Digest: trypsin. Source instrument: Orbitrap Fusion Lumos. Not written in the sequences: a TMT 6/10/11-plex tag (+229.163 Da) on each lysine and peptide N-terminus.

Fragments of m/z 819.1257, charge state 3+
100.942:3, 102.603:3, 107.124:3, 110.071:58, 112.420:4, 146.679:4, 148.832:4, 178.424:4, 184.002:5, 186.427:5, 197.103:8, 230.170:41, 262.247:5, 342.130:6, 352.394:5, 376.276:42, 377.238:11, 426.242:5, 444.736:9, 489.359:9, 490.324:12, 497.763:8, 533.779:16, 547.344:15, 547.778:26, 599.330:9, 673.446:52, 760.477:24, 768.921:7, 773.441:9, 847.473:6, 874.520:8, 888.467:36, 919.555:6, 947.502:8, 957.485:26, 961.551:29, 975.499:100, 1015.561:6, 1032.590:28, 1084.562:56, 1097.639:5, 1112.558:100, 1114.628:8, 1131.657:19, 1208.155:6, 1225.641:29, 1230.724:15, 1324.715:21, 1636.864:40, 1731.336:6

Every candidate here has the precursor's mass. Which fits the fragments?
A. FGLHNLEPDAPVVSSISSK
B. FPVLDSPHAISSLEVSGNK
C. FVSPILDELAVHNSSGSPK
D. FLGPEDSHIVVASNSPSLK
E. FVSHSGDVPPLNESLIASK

D fits best. In terms of matched b and y ions, the counts are 3 for A, 4 for B, 2 for C, 18 for D and 2 for E.

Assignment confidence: 99%
Annotated peaks: imm(H) at 110.071, intact tag at 230.170, internal PED at 342.130, y1 at 376.276, b1 at 377.238, y2 at 489.359, b2 at 490.324, b3 at 547.344, b8-18^2 at 547.778, y4 at 673.446, y5 at 760.477, b5 at 773.441, y6 at 874.520, b6 at 888.467, a7 at 947.502, b7-18 at 957.485, y7 at 961.551, b7 at 975.499, y8-17 at 1015.561, y8 at 1032.590, a8 at 1084.562, b8 at 1112.558, y9-17 at 1114.628, y9 at 1131.657, b9 at 1225.641, y10 at 1230.724, b10 at 1324.715